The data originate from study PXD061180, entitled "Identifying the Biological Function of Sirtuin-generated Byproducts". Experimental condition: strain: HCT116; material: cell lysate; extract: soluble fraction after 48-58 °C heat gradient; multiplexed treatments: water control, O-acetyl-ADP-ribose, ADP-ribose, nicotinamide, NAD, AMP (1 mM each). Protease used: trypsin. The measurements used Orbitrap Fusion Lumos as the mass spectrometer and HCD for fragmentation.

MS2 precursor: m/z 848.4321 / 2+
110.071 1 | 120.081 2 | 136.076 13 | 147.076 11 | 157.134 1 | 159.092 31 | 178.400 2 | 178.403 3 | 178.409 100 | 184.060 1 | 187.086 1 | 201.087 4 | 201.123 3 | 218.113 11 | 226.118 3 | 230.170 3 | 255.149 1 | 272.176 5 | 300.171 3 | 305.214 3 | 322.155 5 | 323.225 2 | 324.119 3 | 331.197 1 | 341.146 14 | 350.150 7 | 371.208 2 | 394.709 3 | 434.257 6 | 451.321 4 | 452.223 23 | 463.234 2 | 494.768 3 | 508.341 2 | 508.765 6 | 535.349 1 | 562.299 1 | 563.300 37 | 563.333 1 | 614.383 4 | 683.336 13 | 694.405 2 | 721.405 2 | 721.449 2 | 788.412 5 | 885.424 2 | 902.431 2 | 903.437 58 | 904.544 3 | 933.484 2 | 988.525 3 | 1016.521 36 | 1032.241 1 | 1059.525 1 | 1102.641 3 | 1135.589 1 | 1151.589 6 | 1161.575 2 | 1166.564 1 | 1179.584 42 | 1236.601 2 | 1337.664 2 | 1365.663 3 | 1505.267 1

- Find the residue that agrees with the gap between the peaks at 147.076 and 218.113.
  The gap comes to 71.037. The residue that fits is alanine (A), residue mass 71.037.

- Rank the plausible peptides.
  (+304.21)-EEPQDIYWLAQ, high

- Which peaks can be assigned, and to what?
  903.437 b(5), 1179.584 b(7), 563.300 b(2), 1016.521 b(6), 159.092 imm. W, 341.146 PQD internal, 136.076 imm. Y, 147.076 y(1), 218.113 y(2), 350.150 YW internal, 434.257 b(1), 1151.589 a(7), 788.412 b(4), 322.155 YW-CO internal, 272.176 WL-CO internal, 201.087 y(2)-NH3, 1365.663 b(8), 305.214 whole tag, 988.525 a(6), 226.118 PQ internal, 300.171 WL internal, 1337.664 a(8), 371.208 WLA internal, 1161.575 b(7)-H2O, 463.234 IYW internal, 885.424 b(5)-H2O, 331.197 y(3)

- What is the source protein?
  Cell division cycle protein 16 homolog (CDC16, Q13042), residues 35 to 45.

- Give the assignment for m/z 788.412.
  The ion observed at m/z 788.412 is b(4). It represents the first 4 residues (EEPQ), charge 1+.

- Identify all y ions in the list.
  y1, y2 and y3.

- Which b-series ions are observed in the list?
  b1, b2, b4, b5, b6, b7 and b8.